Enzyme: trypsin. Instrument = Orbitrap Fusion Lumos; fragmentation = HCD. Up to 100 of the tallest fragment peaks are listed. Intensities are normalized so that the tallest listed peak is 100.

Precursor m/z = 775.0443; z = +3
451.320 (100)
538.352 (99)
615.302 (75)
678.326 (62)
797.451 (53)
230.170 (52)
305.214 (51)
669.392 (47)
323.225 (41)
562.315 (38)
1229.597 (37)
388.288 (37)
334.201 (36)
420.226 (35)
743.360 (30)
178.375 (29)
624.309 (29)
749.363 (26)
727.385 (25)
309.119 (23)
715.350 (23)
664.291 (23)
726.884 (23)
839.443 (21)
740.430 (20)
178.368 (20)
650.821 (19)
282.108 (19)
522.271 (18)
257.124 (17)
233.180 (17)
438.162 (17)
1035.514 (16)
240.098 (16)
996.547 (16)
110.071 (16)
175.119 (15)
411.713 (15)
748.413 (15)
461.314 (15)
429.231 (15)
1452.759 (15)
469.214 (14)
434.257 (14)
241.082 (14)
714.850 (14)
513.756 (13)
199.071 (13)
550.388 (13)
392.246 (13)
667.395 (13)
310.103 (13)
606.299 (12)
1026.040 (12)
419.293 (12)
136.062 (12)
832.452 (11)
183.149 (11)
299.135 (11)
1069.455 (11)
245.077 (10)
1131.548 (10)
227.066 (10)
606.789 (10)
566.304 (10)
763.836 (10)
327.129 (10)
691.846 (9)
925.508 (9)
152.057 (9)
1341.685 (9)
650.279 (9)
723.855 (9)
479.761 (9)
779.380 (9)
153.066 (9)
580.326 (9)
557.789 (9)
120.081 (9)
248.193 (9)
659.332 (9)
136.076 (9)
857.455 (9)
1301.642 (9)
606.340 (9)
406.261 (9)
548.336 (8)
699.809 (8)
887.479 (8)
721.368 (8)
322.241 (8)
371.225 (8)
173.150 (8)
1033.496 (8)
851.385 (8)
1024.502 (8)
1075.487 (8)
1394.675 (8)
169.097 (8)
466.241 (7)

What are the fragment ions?
451.320 = y1 +K[TMTpro], 538.352 = y2 +S, 669.392 = y3 +M, 740.430 = y4 +A, 797.451 = y5 +G, 925.508 = y6 +Q, 996.547 = y7 +A, 461.314 = b1 +[TMTpro]-R, 469.214 = b5++, 664.291 = b9++, 699.809 = b10++ +A, 763.836 = b11++ +Q, 667.395 = b3-H3PO4, 334.201 = b3-H3PO4++, 839.443 = b5-H3PO4, 420.226 = b5-H3PO4++, 522.271 = b7-H3PO4++, 557.789 = b8-H3PO4++, 1229.597 = b9-H3PO4, 615.302 = b9-H3PO4++, 650.821 = b10-H3PO4++, 714.850 = b11-H3PO4++, 743.360 = b12-H3PO4++, 257.124 = internal AQG, 110.071 = immonium H, 120.081 = immonium F, 305.214 = cleaved tag, 715.350 = b11-H3PO4++ 13C

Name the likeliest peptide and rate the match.
[TMTpro]-RHS[Phospho]GDFGADAQGAMSK[TMTpro]
Confidence in the match: 0.99

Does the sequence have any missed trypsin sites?
The peptide has 1, after R1.